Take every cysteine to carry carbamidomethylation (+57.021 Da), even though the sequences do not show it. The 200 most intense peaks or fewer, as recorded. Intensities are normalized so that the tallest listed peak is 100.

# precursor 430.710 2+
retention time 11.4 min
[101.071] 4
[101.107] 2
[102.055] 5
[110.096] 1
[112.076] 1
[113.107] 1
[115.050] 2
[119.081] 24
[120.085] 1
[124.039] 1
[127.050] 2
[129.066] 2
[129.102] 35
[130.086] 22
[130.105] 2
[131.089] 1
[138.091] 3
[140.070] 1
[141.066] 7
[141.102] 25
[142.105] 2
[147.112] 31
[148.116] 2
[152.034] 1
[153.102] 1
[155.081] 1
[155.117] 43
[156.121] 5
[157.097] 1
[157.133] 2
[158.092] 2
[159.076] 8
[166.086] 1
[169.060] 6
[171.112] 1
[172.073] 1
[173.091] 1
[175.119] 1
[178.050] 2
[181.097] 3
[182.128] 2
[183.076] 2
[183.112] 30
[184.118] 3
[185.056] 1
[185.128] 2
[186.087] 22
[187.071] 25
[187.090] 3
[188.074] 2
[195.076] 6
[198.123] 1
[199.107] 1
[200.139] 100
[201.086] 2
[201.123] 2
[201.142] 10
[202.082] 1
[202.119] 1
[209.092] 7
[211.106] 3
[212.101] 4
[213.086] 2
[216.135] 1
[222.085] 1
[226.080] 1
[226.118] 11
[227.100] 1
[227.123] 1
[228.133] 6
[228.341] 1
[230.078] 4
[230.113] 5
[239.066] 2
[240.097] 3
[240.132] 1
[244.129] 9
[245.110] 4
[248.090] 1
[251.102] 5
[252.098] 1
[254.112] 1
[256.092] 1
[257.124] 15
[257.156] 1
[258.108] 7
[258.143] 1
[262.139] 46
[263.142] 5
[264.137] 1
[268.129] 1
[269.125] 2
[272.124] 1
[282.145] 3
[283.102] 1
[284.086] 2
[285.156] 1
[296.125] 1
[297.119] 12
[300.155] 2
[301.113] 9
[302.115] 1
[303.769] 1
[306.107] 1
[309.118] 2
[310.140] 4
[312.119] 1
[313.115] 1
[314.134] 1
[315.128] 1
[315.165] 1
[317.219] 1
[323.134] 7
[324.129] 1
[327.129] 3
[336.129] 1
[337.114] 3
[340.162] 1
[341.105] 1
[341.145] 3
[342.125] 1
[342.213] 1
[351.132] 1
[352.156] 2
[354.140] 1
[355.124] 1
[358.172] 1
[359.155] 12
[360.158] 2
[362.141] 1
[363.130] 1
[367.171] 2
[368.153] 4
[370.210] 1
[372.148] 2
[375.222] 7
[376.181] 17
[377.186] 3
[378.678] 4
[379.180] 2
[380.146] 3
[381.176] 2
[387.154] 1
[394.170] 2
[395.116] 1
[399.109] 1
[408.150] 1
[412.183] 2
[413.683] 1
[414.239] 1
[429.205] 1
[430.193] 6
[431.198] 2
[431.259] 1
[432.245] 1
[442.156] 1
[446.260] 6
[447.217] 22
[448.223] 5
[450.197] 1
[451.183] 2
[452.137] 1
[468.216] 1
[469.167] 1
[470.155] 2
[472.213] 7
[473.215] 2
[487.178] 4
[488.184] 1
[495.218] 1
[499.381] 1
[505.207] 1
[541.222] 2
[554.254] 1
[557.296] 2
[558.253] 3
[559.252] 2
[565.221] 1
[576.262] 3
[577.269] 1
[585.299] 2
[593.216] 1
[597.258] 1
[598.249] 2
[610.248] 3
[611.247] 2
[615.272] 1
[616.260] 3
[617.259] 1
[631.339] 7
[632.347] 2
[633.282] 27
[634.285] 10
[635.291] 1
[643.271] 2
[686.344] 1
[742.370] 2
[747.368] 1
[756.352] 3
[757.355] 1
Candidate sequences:
* NIGEANDK: 0.99
Modified residues: none
Calculated monoisotopic mass: 859.4036 Da
Cleavages seen: 6 of 7
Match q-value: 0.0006
Protein's organism: Drosophila melanogaster
Precursor neutral mass: 859.405 Da
Fragment ions: 147.11 = y1 | 262.14 = y2 | 376.18 = y3 | 447.22 = y4 | 576.26 = y5 | 633.28 = y6 | 228.13 = b2 | 285.16 = b3 | 129.10 = y1-H2O | 130.09 = y1-NH3 | 244.13 = y2-H2O | 245.11 = y2-NH3 | 358.17 = y3-H2O | 359.16 = y3-NH3 | 429.21 = y4-H2O | 558.25 = y5-H2O | 615.27 = y6-H2O | 616.26 = y6-NH3 | 211.11 = b2-NH3 | 268.13 = b3-NH3 | 200.14 = a2 | 240.10 = GEA-H2O internal | 258.11 = GEA internal | 282.15 = IGE-H2O internal | 297.12 = EAN-H2O internal | 300.16 = IGE internal | 301.11 = AND internal | 315.13 = EAN internal | 372.15 = GEAN internal | 101.11 = imm. K | 102.06 = imm. E | 130.11 = y1-H2O 13C | 131.09 = y1-NH3 13C | 148.12 = y1 13C | 201.14 = a2 13C | 263.14 = y2 13C | 302.12 = AND internal 13C | 360.16 = y3-NH3 13C | 377.19 = y3 13C | 448.22 = y4 13C | 559.25 = y5-H2O 13C | 577.27 = y5 13C | 617.26 = y6-NH3 13C | 634.29 = y6 13C | 635.29 = y6 13C2

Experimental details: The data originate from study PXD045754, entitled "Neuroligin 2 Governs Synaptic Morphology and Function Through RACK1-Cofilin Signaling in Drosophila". Organism(s): Drosophila melanogaster. Conditions of this sample: extract: affinity pull-down. The protein sample was treated with trypsin for digestion. Tandem mass spectra were obtained on Q Exactive by means of HCD fragmentation.